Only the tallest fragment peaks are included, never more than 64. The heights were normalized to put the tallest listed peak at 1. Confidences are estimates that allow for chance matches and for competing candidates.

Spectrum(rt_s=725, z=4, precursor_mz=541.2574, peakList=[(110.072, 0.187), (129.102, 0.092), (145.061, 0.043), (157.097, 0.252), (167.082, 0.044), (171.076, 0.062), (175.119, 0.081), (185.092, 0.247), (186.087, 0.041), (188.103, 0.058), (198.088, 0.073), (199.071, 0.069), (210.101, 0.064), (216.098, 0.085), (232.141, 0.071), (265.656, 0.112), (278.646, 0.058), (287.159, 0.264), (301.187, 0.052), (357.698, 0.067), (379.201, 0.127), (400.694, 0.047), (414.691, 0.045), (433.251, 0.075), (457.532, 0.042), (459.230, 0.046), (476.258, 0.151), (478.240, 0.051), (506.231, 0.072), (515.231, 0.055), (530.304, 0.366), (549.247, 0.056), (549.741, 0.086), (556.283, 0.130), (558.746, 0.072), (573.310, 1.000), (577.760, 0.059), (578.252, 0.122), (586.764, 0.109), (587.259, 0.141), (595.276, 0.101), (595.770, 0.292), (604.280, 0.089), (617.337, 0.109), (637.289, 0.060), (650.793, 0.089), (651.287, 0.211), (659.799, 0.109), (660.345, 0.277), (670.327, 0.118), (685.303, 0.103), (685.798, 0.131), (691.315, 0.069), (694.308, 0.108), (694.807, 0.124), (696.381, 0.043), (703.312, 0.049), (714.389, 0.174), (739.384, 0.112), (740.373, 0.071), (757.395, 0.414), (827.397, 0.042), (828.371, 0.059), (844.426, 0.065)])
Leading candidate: QSLGHGQHGSGSGQSPSPSR(cit)GR
Probability: 40%
Next best: anything else (60%)
Observed mass: 2161.000 Da
Fragment ions: Imm-H (110.072), internal GS (145.061), internal SP-CO (157.097), internal SP-H2O (167.082), y1 (175.119), internal SP (185.092), internal GQ (186.087), a2 (188.103), b2-H2O (198.088), b2-NH3 (199.071), b2 (216.098), y2 (232.141), y5-NH3++ (278.646), y5++ (287.159), a3 (301.187), y7++ (379.201), b8-NH3++ (414.691), y4-NH3 (459.230), y4 (476.258), b5-NH3 (506.231), b11-NH3++ (515.231), y5-NH3 (556.283), b12-NH3++ (558.746), y5 (573.310), b13-H2O++ (586.764), b13-NH3++ (587.259), b13++ (595.770), b14-H2O++ (650.793), b14-NH3++ (651.287), b14++ (659.799), y6 (660.345), b7-NH3 (691.315), b15-H2O++ (694.308), b15-NH3++ (694.807), b15++ (703.312), y7-H2O (739.384), y7-NH3 (740.373), y7 (757.395), b8-H2O (827.397), b8-NH3 (828.371), y8 (844.426)

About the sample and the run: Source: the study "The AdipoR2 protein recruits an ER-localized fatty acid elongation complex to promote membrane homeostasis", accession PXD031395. Species in the dataset: Caenorhabditis elegans and Homo sapiens. Recorded for this sample: strain: HEK293; material: cells; extract: anti-HA immunoprecipitate; method: Q Exactive HF, HCD. The digestion used trypsin. Which fragmentation method? HCD.